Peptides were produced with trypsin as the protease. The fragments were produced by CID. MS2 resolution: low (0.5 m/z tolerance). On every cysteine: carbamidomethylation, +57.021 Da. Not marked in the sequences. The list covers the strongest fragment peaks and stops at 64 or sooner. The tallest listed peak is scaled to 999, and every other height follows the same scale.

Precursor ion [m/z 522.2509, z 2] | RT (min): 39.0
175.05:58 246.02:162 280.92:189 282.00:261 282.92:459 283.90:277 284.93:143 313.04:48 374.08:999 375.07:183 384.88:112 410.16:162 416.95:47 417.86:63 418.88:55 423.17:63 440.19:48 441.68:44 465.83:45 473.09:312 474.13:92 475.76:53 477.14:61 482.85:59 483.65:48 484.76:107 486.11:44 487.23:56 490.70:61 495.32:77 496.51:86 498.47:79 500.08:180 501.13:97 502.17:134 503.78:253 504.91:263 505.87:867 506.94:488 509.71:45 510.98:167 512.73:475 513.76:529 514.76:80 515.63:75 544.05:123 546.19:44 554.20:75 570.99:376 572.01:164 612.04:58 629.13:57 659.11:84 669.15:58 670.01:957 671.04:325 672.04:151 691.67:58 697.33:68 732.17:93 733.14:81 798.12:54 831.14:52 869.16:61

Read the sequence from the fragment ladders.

Precursor record: m/z 522.2509 | charge 2+ | neutral mass 1042.487 Da.

Here is the y series, read from the C-terminus and starting from water plus a proton (19.018):
y1 175.05: +156.03 = R
y2 246.02: +70.97 = A
y3 374.08: +128.06 = K/Q
y4 473.09: +99.01 = V
y5 544.05: +70.96 = A
y6 659.11: +115.06 = D
What is left from the last y ion to MH+: 384.38 = an unresolved gap

b series from the N-terminal end, starting value H+ (1.007):
b 384.88: +383.87 = an unresolved gap
b 500.08: +115.20 = D
b 570.99: +70.91 = A
b 670.01: +99.02 = V
b 798.12: +128.11 = K/Q
b 869.16: +71.04 = A
Difference between MH+ less water and the last b ion: 156.32 = R

From these steps alone: (383.87 Da)DAV(K/Q)AR.

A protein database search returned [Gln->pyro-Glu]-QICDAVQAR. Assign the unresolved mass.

- [Gln->pyro-Glu]-QIC[Carbamidomethyl]: calculated 384.147, observed 383.87
Whole peptide: calculated 1042.487 Da, measured 1042.487.

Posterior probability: 0.99
Assigned peaks: y1+ at 175.05, y2+ at 246.02, y3+ at 374.08, y3+ 13C at 375.07, b3+ at 384.88, y7++ at 410.16, y4+ at 473.09, y4+ 13C at 474.13, b4-NH3+ at 482.85, b4+ at 500.08, y5+ at 544.05, b5+ at 570.99, b5+ 13C at 572.01, y6+ at 659.11, b6+ at 670.01, b6+ 13C at 671.04, b7+ at 798.12, b8+ at 869.16